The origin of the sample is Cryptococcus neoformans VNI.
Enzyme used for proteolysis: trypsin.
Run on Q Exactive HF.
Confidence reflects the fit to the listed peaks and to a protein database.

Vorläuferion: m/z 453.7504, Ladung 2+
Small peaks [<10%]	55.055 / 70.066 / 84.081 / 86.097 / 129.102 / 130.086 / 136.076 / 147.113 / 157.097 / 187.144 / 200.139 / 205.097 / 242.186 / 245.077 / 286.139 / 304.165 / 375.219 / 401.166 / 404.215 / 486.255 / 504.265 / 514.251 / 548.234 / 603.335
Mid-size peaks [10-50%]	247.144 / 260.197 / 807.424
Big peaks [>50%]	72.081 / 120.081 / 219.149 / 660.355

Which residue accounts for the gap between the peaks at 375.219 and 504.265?
A residue mass of 129.043, that of glutamate (E), matches the observed gap of 129.046.

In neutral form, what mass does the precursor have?
905.486 Da, obtained as 2 × (m/z − 1.00728).

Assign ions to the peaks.
147.113 (y1), 260.197 (y2), 375.219 (y3), 504.265 (y4), 603.335 (y5), 660.355 (y6), 807.424 (y7), 404.215 (y7 2+), 247.144 (b2), 304.165 (b3), 129.102 (y1-H2O), 130.086 (y1-NH3), 242.186 (y2-H2O), 486.255 (y4-H2O), 219.149 (a2), 157.097 (int(GV)), 205.097 (int(FG)), 245.077 (int(ED)), 286.139 (int(GVE)), 401.166 (int(GVED)), 72.081 (immonium V), 84.081 (immonium K-NH3), 86.097 (immonium L/I), 120.081 (immonium F)

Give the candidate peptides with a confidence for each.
{"VFGVEDLK": "secure, 99%"}

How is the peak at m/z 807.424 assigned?
Peak at m/z 807.424, assigned y7: the last 7 residues (FGVEDLK), charge 1+.

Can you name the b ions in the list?
b2 and b3.

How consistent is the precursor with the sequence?
Error in ppm: +0.5 (calculated m/z 453.7502).

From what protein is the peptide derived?
Bifunctional purine biosynthesis protein ADE16 (ADE16, J9VJP1), residues 298 to 305.